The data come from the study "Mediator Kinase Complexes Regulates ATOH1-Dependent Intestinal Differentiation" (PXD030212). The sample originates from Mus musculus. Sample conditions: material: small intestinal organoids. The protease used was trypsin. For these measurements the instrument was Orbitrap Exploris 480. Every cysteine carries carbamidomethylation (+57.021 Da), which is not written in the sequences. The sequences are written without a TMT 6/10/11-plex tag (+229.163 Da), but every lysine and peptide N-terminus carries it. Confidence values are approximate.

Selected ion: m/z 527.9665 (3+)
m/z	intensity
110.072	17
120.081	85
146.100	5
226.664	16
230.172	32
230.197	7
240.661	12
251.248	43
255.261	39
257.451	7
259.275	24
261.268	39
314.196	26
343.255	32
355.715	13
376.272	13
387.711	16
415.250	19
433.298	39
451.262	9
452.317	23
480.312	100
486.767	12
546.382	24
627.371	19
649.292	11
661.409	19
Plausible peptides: {"LHFM[Oxidation]FDLGK": "almost certain"}
Modifications: oxidation on M4
Monoisotopic mass: 1580.8791 Da
Mass error: -0.9 ppm
Explained intensity: 65%
Backbone bonds with an ion: 8 of 8
Protein: Laminin subunit alpha-1 (Lama1, P19137)
Organism: Mus musculus
Measured neutral mass: 1580.878 Da
Peak labels:
110.072,immonium H
120.081,immonium F
230.172,whole tag
240.661,b2 2+
314.196,b3 2+
343.255,b1
376.272,y1
387.711,b4 2+
433.298,y2
452.317,a2
480.312,b2
546.382,y3
627.371,b3
661.409,y4